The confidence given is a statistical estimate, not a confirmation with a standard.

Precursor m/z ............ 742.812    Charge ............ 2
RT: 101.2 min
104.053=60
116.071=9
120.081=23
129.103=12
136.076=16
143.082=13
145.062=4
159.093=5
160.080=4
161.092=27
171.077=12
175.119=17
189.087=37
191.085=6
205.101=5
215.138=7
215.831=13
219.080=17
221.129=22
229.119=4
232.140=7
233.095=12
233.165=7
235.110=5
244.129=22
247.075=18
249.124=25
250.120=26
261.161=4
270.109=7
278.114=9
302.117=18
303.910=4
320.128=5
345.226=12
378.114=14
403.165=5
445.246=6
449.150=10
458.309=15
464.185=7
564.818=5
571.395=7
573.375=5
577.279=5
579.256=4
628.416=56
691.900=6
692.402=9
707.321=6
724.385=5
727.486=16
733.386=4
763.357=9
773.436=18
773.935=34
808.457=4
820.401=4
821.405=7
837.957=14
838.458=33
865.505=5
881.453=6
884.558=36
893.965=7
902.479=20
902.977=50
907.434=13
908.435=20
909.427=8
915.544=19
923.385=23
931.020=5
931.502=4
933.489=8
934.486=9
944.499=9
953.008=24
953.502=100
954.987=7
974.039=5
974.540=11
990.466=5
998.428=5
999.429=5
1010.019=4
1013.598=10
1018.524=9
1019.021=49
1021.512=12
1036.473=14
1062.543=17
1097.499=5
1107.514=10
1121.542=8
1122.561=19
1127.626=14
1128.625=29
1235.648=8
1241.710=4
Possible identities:
1. DMMAIC(cam)WLC(cam)ER: 90%
Backbone bonds with an ion: 8 of 10 | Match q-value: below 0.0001 | Observed mass: 1483.609 Da
Fragment matches: 104.053 (imm(M)) | 159.093 (imm(W)) | 175.119 (y1) | 219.080 (a2) | 247.075 (b2) | 378.114 (b3) | 449.150 (b4) | 464.185 (y3) | 577.279 (y4) | 763.357 (y5) | 923.385 (y6) | 1036.473 (y7) | 1107.514 (y8)
Probable co-eluting peptide: SGVLDEPTIATILR (2+, m/z 742.92): 145.062 (b2) | 244.129 (b3) | 573.375 (y5) | 884.558 (y8) | 1013.598 (y9) | 1128.625 (y10) | 1241.710 (y11)

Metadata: Organism of origin: Mus musculus. Sample details: genotype: wild type; health: healthy. Digestion was done with trypsin. MS/MS on Q Exactive HF-X, fragmentation by HCD.